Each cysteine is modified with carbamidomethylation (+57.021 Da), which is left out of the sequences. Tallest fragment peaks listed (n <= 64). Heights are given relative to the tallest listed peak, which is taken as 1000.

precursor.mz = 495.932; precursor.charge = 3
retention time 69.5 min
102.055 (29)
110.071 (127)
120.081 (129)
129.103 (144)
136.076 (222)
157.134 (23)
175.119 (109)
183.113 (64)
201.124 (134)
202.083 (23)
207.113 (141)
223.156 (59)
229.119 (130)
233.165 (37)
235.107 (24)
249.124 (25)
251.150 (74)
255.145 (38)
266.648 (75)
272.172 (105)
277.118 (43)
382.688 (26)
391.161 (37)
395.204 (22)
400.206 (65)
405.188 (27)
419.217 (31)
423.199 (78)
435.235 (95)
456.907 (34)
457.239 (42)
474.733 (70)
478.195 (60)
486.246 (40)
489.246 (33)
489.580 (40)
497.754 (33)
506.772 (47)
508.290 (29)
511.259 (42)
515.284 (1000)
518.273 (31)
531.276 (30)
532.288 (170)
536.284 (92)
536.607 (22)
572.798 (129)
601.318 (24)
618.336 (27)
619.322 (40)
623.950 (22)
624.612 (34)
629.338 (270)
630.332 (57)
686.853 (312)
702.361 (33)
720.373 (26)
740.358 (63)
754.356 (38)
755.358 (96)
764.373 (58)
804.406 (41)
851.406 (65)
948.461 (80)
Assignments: y1+ = 175.119 | a2+ = 201.124 | internal NS = 202.083 | b2+ = 229.119 | y8-NH3++ = 506.772 | y8++ = 515.284 | y9++ = 572.798 | y4-NH3+ = 601.318 | y10++ = 629.338 | y11++ = 686.853 | b7+ = 755.358
Interpretation: LDIDPNSITWRR
Probability correct: 99%
Not ruled out: none found
Elemental formula: C65H104N20O20
Theoretical neutral mass: 1484.7736 Da
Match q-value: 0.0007
Neutral mass: 1484.774 Da
Order not fixed by the main ion series: P5-S7, I8-R11

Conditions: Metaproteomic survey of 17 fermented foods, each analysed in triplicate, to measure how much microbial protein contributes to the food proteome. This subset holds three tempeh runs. The sample: material: tempeh; extract: SDS lysate, S-Trap tryptic peptides. The protease here was trypsin. Tandem mass spectra were obtained on Orbitrap Exploris 480 by means of HCD fragmentation.